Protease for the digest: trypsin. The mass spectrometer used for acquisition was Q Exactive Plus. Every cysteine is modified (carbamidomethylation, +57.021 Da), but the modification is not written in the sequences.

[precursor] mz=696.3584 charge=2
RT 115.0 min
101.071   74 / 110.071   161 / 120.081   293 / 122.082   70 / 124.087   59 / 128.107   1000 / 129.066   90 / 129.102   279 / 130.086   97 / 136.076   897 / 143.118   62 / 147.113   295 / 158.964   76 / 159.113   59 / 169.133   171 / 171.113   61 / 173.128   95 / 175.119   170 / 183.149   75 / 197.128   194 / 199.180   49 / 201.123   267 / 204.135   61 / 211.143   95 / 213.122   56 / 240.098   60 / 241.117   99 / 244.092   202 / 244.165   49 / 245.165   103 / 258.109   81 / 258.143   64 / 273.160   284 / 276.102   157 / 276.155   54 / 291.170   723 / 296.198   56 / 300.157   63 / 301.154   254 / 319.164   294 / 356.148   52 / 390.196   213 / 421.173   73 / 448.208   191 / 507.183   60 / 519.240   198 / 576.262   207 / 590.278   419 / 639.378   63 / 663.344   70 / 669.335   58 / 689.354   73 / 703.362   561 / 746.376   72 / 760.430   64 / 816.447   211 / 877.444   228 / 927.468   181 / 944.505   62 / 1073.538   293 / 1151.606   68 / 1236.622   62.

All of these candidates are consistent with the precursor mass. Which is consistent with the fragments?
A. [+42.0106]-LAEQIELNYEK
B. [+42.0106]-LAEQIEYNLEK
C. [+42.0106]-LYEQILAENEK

C.

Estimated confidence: high
Annotated peaks: 101.071 immonium Q | 128.107 a(1) | 129.102 y(1)-H2O | 130.086 y(1)-NH3 | 136.076 immonium Y | 147.113 y(1) | 240.098 int EQ-H2O | 244.092 int EN | 258.109 int EQ | 258.143 y(2)-H2O | 276.155 y(2) | 291.170 a(2) | 301.154 b(2)-H2O | 319.164 b(2) | 390.196 y(3) | 421.173 int YEQ | 448.208 b(3) | 519.240 y(4) | 576.262 b(4) | 590.278 y(5) | 689.354 b(5) | 703.362 y(6) | 816.447 y(7) | 927.468 y(8)-NH3 | 944.505 y(8) | 1073.538 y(9) | 1236.622 y(10)